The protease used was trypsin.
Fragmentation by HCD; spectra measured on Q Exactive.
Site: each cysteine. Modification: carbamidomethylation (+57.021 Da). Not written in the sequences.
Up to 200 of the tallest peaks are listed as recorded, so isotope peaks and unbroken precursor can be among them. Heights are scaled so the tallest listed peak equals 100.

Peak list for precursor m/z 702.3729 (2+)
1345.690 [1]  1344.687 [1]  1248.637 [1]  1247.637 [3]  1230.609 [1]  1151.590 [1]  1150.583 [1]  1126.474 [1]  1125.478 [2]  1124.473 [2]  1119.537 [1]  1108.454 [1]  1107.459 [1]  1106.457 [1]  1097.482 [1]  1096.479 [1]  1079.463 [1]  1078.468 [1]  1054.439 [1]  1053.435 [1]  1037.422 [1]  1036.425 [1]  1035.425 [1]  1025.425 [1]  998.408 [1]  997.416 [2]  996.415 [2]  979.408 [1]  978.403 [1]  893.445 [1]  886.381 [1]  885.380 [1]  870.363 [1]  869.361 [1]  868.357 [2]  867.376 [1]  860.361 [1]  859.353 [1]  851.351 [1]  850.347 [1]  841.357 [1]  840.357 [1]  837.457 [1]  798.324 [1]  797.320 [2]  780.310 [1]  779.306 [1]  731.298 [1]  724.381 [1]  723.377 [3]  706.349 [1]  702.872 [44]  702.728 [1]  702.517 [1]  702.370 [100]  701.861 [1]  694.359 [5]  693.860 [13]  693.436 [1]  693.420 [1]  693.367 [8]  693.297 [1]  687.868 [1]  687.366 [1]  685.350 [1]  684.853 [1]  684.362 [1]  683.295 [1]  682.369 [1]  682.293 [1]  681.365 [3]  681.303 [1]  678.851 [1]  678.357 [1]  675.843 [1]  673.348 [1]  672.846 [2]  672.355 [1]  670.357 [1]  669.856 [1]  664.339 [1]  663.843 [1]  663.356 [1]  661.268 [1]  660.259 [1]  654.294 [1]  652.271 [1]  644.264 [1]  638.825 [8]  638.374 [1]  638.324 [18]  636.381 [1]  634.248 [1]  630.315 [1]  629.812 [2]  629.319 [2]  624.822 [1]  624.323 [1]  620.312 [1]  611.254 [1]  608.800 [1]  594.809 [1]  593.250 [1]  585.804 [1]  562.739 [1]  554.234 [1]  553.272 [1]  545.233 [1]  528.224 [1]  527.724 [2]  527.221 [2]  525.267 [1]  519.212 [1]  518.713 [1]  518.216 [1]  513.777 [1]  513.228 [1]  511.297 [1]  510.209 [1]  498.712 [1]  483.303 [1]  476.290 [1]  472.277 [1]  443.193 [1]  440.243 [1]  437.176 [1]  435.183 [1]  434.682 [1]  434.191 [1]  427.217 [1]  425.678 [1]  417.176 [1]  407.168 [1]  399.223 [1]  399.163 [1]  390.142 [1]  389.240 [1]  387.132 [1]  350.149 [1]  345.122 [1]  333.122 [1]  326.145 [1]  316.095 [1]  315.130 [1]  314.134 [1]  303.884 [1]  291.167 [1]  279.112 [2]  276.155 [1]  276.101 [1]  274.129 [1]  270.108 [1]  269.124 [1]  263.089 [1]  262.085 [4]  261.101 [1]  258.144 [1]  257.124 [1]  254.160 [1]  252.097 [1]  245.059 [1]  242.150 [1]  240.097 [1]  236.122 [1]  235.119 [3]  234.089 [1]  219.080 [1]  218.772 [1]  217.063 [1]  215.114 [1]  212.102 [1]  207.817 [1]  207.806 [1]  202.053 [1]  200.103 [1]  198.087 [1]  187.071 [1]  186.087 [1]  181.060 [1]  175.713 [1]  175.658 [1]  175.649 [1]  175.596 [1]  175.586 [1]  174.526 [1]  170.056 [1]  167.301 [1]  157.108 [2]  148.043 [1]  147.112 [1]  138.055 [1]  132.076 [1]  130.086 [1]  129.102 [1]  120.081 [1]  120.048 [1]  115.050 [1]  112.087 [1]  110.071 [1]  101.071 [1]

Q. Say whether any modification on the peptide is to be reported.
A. The answer is no.

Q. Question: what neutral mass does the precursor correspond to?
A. Take the m/z, subtract 1.00728, multiply what remains by 2, and you get 1402.731 Da.

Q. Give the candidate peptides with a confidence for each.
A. RPSGIPDRFSGSK [0.99]

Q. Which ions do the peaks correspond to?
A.
147.112	y1
291.167	y3
525.267	y5
681.365	y6
893.445	y8
1150.583	y11
1247.637	y12
624.323	y12 2+
254.160	b2
511.297	b5
723.377	b7
440.243	b8 2+
513.777	b9 2+
585.804	b11 2+
629.319	b12 2+
129.102	y1-H2O
130.086	y1-NH3
663.356	y6-H2O
664.339	y6-NH3
1230.609	y12-NH3
706.349	b7-NH3
620.312	b12-H2O 2+
483.303	a5
693.367	parent-H2O 2+
693.860	parent-NH3 2+
702.370	parent 2+
258.144	int(SGI)
112.087	immonium R-NH3
120.081	immonium F
624.822	y12 2+ isotope
682.369	y6 isotope
694.359	parent-NH3 2+ isotope
702.872	parent 2+ isotope
724.381	b7 isotope
1151.590	y11 isotope
1248.637	y12 isotope

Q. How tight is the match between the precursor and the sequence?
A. Against the calculated m/z of 702.3731, the error is -0.3 ppm.